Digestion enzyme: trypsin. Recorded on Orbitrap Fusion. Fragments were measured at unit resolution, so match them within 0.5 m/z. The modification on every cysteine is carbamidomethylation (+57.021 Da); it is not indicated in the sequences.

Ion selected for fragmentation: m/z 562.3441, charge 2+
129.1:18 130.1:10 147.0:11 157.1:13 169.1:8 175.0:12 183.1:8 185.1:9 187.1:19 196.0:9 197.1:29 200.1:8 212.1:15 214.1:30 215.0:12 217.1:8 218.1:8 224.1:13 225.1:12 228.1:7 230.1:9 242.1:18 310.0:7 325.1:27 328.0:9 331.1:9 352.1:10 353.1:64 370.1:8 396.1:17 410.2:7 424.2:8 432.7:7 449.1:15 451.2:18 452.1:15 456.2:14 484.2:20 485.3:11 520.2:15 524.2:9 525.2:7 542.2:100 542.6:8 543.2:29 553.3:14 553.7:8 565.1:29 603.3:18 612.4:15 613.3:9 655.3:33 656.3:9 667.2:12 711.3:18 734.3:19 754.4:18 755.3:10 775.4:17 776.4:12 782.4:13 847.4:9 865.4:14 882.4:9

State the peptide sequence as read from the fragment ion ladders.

Precursor (2+) at m/z 562.3441: neutral mass 1122.674 Da.

Beginning at water plus a proton (19.018), read the y ions from the C-terminus:
y1 147.0: +128.0 = K/Q
y2 218.1: +71.1 = A
y3 331.1: +113.0 = L/I
y5 542.2: +211.1 = a gap (could be N + P, in either order)
y6 655.3: +113.1 = L/I
y7 754.4: +99.1 = V
y8 882.4: +128.0 = K/Q
Final y -> MH+: 241.3 = a gap (could be K/Q + L/I, in either order)

b series (read from the N-terminus; start 1.007, a proton):
b2 242.1: +241.1 = a gap (could be K/Q + L/I, in either order)
b3 370.1: +128.0 = K/Q

Combined: [241.1](K/Q)VL[211.1]LA(K/Q). These steps give only the mass of each gap. L = Leu or Ile.

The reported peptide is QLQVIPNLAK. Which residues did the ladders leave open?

The gap of 241.1 is QL, calculated 241.143.
The gap of 211.1 is PN, calculated 211.096.
Its calculated mass is 1122.676 Da, and the precursor gives 1122.674.

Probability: 0.99
Ions assigned:
147.0  y1
218.1  y2
331.1  y3
542.2  y5
655.3  y6
754.4  y7
882.4  y8
242.1  b2
370.1  b3
200.1  y2-H2O
224.1  b2-H2O
352.1  b3-H2O
353.1  b3-NH3
451.2  b4-H2O
775.4  b7-H2O
214.1  a2
553.3  p-H2O++
656.3  y6 isotope
755.3  y7 isotope